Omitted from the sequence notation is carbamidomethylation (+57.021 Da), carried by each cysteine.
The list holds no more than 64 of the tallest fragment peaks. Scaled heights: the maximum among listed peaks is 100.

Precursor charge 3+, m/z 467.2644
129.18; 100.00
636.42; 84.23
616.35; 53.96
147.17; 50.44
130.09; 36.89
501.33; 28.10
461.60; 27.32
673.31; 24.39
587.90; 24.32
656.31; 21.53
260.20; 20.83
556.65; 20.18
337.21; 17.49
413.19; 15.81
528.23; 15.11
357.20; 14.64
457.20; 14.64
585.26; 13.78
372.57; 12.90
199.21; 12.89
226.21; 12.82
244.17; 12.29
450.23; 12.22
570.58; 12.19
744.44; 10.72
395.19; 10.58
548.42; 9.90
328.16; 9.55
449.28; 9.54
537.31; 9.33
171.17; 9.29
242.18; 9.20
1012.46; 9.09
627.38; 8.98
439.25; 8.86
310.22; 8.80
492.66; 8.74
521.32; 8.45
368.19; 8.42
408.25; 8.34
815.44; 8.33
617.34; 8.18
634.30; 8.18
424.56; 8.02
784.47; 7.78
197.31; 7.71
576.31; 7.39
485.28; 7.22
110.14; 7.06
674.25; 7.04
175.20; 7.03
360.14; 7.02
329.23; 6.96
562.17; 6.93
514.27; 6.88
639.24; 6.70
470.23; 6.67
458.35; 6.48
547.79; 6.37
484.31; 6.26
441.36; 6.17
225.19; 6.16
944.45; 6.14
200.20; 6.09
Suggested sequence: KPTEEAKDGALIK
Match confidence: high, 99%
Alternatives: none
Modifications: none | Formula: C61H106N16O21 | Theoretical neutral mass: 1398.7718 Da | Mass error: -0.3 ppm | Bonds covered: 11 of 12 | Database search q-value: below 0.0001 | Protein match: Putative major capsid protein (SPN3US_0075, G5DEG8) | Residues: 304-316 | Order not shown by the fragments: G9-A10
Annotation:
147.17 y1
260.20 y2
501.33 y5
616.35 y6
744.44 y7
815.44 y8
408.25 y8 2+
944.45 y9
537.31 y10 2+
587.90 y11 2+
636.42 y12 2+
424.56 y12 3+
226.21 b2
585.26 b5
656.31 b6
784.47 b7
450.23 b8 2+
514.27 b10 2+
129.18 y1-H2O
242.18 y2-H2O
484.31 y5-NH3
439.25 b4-NH3
639.24 b6-NH3
441.36 b8-H2O 2+
627.38 b12 2+ or y12-H2O 2+
617.34 y6 M+1

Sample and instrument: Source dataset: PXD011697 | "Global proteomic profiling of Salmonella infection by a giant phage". Source organism: Salmonella phage SPN3US. Recorded for this sample: material: cells; medium: M9CA medium with glucose. Proteolysis: trypsin. The instrument in this experiment was Orbitrap Fusion Lumos. Fragment tolerance: 0.5 m/z.